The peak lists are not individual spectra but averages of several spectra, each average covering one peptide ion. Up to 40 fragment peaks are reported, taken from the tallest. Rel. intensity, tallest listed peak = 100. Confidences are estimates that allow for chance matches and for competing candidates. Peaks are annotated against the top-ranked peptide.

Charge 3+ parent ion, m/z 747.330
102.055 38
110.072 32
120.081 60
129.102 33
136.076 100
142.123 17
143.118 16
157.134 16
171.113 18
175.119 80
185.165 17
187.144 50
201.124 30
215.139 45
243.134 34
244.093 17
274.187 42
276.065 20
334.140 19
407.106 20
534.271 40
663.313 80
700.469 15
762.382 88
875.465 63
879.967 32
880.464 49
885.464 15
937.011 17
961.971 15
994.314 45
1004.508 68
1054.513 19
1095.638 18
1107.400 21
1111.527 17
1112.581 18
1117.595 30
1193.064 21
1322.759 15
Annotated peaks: 102.055 -> Imm-E | 175.119 -> y1 | 215.139 -> internal-EL-CO | 243.134 -> internal-EL | 274.187 -> y2 | 276.065 -> b2 | 407.106 -> b3 | 534.271 -> y4 | 663.313 -> y5 | 762.382 -> y6 | 875.465 -> y7 | 994.314 -> b8 | 1004.508 -> y8 | 1107.400 -> b9
Best hit: C[Carbamidomethyl]DMVDDEELL[Oxidation]ELVEMEVR (99%)
Theoretical neutral mass: 2238.9694 Da; Bond coverage: 11 of 17; Residues the ladder does not order: C1-D2, V4-E8, M15-E16

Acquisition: Material from Escherichia coli was analysed. MS2 fragmentation method: HCD.